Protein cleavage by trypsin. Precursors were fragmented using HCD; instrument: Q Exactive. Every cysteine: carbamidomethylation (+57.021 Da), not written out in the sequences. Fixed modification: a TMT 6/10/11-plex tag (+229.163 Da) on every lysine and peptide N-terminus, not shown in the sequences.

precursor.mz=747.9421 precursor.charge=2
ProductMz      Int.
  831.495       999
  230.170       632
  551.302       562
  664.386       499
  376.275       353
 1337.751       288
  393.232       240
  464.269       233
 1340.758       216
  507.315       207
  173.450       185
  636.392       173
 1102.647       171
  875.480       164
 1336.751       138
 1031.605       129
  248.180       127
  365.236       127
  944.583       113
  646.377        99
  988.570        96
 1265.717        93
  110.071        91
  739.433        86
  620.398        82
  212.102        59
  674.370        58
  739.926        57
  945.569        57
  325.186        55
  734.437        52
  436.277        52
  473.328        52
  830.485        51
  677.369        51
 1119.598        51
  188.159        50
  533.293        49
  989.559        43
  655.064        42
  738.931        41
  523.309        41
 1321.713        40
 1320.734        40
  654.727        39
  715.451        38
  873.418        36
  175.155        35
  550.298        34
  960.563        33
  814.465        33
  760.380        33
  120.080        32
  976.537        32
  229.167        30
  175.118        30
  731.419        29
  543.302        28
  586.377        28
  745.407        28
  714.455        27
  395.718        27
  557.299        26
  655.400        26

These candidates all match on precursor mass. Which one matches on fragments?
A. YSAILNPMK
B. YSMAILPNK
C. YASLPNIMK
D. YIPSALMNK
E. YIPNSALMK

It is C, YASLPNIMK. How many b and y ions match? 10 for A, 4 for B, 15 for C, 6 for D and 9 for E.

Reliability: confident
Matched peaks:
| m/z | ion |
|---|---|
| 831.495 | y5 |
| 230.170 | whole tag |
| 551.302 | b3 |
| 664.386 | b4 |
| 376.275 | y1 |
| 393.232 | b1 |
| 464.269 | b2 |
| 507.315 | y2 |
| 636.392 | a4 |
| 1102.647 | y8 |
| 875.480 | b6 |
| 1031.605 | y7 |
| 365.236 | a1 |
| 944.583 | y6 |
| 646.377 | b4-H2O |
| 988.570 | b7 |
| 739.433 | precursor-NH3²⁺ |
| 620.398 | y3 |
| 212.102 | int PN |
| 325.186 | int LPN |
| 734.437 | y4 |
| 436.277 | a2 |
| 1119.598 | b8 |
| 533.293 | b3-H2O |
| 738.931 | precursor-H2O²⁺ |
| 523.309 | a3 |
| 960.563 | a7 |
| 814.465 | y5-NH3 |